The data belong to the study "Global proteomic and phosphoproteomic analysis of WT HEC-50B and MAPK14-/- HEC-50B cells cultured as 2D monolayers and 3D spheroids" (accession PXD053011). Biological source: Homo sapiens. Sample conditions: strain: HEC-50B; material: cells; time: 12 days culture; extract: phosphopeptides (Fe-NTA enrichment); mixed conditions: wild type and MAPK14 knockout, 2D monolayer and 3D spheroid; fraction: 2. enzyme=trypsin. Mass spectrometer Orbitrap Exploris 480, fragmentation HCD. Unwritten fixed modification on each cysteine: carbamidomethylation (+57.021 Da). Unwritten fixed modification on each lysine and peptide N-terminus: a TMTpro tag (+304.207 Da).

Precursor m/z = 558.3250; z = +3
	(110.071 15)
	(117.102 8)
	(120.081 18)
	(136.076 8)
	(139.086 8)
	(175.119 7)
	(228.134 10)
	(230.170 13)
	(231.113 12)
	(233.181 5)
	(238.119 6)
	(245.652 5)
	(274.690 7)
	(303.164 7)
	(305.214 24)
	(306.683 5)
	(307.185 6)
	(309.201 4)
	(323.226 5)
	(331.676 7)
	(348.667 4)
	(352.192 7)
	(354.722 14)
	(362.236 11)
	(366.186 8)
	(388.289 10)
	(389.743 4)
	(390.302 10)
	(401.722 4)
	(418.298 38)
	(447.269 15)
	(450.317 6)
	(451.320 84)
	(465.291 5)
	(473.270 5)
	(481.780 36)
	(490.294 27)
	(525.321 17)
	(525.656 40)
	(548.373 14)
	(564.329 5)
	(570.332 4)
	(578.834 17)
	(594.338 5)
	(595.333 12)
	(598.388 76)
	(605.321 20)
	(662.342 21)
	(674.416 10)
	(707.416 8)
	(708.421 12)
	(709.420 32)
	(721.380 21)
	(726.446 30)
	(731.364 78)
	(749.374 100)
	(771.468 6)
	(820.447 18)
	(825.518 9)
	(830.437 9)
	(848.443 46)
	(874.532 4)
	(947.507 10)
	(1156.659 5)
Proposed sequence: GQDGSVVQFK (prob. 0.99)
Error: +5.4 ppm | Explained intensity: 59% | Cleavages seen: 9 of 9 | Cleavage: one end was not made by the enzyme | Residues whose order the peaks leave open: none
Peaks accounted for: immonium F = 120.08, int. VQ = 228.13, intact tag = 305.21, b1 = 362.24, y1 = 451.32, b2-NH3 = 473.27, b2 = 490.29, y2 = 598.39, b3 = 605.32, b4 = 662.34, y3-NH3 = 709.42, a5 = 721.38, y3 = 726.45, b5-H2O = 731.36, b5 = 749.37, a6 = 820.45, y4 = 825.52, b6-H2O = 830.44, b6 = 848.44, b7 = 947.51